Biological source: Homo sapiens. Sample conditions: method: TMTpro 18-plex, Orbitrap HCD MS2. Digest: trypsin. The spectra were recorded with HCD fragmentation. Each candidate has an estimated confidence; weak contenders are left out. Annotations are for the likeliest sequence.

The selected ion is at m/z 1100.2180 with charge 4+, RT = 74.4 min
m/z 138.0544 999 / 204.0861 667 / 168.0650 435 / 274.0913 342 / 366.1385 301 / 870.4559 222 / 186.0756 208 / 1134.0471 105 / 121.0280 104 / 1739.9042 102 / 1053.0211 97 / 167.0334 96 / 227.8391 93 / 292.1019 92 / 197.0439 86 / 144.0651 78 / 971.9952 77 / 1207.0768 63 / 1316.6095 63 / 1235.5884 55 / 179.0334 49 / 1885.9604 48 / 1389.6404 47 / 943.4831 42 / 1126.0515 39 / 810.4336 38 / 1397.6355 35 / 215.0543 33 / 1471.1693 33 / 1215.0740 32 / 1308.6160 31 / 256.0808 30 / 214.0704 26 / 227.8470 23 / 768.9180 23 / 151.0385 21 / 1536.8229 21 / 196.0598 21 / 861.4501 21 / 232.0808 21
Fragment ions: nothing assigned
Best candidate: no reliable match